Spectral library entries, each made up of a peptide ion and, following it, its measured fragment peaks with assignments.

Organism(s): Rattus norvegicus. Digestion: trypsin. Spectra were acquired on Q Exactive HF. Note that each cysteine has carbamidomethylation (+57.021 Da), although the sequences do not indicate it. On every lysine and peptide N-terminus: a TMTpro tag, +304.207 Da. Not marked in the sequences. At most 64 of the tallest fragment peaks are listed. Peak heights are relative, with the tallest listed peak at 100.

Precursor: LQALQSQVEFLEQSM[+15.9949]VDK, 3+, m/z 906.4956
110.071	5	?
120.081	11	imm F
136.076	4	?
159.092	3	?
216.098	5	internal-QS
229.118	3	internal-VE
230.170	4	?
233.180	3	?
242.150	3	internal-LQ
248.194	3	?
251.204	5	?
305.215	6	intact tag
323.225	4	?
348.257	100	?
366.267	14	?
388.288	4	?
418.299	5	b1+
428.221	4	?
446.234	7	?
451.320	18	y1+
457.252	4	?
508.342	6	?
546.358	8	b2+
566.347	22	y2+
617.395	24	b3+
636.401	3	?
648.318	4	?
665.416	13	y3+
730.479	35	b4+
732.376	10	?
748.453	5	y4-CH4SO+
758.438	4	?
812.451	6	y4+
835.486	10	y5-CH4SO+
858.537	28	b5+
870.481	6	?
888.491	29	?
899.483	10	y5+
927.559	7	b6-H2O+
928.469	7	?
945.572	13	b6+
962.598	3	?
963.543	3	y6-CH4SO+
1027.542	4	y6+
1041.553	5	?
1055.617	10	b7-H2O+
1073.629	15	b7+
1092.586	5	y7-CH4SO+
1112.592	5	?
1156.584	4	y7+
1172.698	24	b8+
1241.633	11	?
1301.740	14	b9+
1348.756	3	?
1354.718	3	?
1448.809	5	b10+
1482.778	3	?
1554.819	3	?
1703.933	7	?
1760.957	7	?
1810.989	34	?
1832.036	2	?
1860.035	5	?
1988.089	8	?
Match confidence: 99%